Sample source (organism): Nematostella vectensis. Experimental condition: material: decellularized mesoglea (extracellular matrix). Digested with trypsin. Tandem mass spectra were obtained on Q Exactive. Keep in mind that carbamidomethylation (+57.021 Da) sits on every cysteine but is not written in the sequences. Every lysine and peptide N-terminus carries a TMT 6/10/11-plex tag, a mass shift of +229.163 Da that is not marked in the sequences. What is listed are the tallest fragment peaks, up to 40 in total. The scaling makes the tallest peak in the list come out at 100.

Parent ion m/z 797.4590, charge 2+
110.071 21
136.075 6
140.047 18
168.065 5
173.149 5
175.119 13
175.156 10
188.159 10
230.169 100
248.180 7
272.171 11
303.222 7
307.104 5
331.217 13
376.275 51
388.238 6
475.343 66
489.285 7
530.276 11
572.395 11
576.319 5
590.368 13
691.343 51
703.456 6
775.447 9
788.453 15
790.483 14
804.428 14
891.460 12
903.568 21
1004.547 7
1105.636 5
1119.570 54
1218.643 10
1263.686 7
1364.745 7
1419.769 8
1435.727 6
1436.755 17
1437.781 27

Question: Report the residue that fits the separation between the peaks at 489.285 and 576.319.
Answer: Measured gap 87.034 versus residue mass 87.032: a match to serine (S).

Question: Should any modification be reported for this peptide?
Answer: No, nothing to report.

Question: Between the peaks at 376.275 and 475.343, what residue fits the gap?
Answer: For a gap of 99.068, the match is valine (V), with residue mass 99.068.

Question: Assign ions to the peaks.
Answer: {"y1 +K": 376.275, "y2 +V": 475.343, "y3 +D": 590.368, "y4 +L": 703.456, "y5 +S": 790.483, "y6 +I": 903.568, "y8 +SD": 1105.636, "y10 +GT": 1263.686, "b1 +T": 331.217, "b2 +G": 388.238, "b3 +T": 489.285, "b4 +S": 576.319, "b5 +D": 691.343, "b6 +I": 804.428, "b7 +S": 891.460, "b8 +L": 1004.547, "b9 +D": 1119.570, "b10 +V": 1218.643, "a1": 303.222, "prec-H2O^2": 788.453, "cleaved tag": 230.169}

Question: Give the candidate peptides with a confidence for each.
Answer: TGTSDISLDVK [99%]

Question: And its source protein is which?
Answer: EGF-like domain-containing protein (NEMVEDRAFT_v1g218117, A7SVI9), residues 53 to 63 (shared; other genes: 5).